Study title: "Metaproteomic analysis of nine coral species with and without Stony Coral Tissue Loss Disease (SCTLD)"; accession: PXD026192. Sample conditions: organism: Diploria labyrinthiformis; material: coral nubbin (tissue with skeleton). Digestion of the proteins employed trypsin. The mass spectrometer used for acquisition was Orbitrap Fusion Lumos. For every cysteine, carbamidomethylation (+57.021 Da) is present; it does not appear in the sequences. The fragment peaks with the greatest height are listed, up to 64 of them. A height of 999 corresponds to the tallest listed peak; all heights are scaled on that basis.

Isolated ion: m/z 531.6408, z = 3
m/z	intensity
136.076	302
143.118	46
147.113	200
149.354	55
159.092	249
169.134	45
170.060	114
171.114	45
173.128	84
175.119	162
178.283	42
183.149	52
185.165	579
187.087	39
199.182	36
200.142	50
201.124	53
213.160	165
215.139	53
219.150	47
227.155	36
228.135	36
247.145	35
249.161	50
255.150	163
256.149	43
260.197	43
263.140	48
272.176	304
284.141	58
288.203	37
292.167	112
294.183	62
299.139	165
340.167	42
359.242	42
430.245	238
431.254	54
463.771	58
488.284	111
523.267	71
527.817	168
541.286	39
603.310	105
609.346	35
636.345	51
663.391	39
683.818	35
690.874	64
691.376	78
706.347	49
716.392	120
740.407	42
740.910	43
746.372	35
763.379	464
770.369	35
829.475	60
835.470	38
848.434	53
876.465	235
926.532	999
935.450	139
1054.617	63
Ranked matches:
1) LVYYKPLLDEAIR | firm
Theoretical neutral mass: 1591.8974 Da; Explained intensity: 47%; Cleavages seen: 12 of 12; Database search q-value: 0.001; Neutral mass: 1591.901 Da; Order not fixed by the main ion series: none
Explained peaks:
| m/z | ion |
|---|---|
| 136.076 | immonium Y |
| 175.119 | y1 |
| 185.165 | a2 |
| 213.160 | b2 |
| 263.140 | internal VY |
| 288.203 | y2 |
| 292.167 | internal YK |
| 359.242 | y3 |
| 463.771 | y8 2+ |
| 488.284 | y4 |
| 527.817 | y9 2+ |
| 603.310 | y5 |
| 609.346 | y10 2+ |
| 690.874 | y11 2+ |
| 691.376 | y11 2+ 13C |
| 716.392 | y6 |
| 740.407 | y12 2+ |
| 740.910 | y12 2+ 13C |
| 829.475 | y7 |
| 926.532 | y8 |
| 1054.617 | y9 |